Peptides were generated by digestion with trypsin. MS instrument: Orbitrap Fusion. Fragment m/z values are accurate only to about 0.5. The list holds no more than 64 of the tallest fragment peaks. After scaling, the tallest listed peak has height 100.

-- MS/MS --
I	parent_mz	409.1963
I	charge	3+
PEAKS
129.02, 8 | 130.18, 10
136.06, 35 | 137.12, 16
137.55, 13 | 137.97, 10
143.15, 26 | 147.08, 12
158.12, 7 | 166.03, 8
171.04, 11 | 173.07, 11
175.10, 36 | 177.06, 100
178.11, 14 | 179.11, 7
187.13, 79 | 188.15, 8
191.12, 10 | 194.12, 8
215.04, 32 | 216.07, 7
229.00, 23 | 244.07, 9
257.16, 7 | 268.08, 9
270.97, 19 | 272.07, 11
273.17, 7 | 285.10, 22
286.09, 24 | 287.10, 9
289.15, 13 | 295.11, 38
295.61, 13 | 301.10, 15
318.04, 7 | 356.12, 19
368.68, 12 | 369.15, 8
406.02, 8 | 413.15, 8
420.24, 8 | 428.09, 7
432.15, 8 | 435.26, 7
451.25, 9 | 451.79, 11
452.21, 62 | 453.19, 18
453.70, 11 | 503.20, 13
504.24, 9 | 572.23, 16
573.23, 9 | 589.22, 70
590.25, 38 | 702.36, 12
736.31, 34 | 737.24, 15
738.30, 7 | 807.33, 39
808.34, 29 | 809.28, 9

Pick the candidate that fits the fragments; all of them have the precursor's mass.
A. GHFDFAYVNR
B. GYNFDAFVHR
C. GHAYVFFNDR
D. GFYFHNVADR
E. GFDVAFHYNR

Choice E (GFDVAFHYNR). Matched ions (b and y): 4 for A, 2 for B, 2 for C, 2 for D and 9 for E.

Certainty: 0.99
Ion assignments: y1 (175.10), y2 (289.15), y3 (452.21), y4 (589.22), y4 2+ (295.11), y5 (736.31), y5 2+ (368.68), y6 (807.33), y7 2+ (453.70), y1-NH3 (158.12), y3-NH3 (435.26), y4-NH3 (572.23), b2-H2O (187.13), a2 (177.06), Imm-Y (136.06), y3 isotope (453.19), y5 isotope (737.24)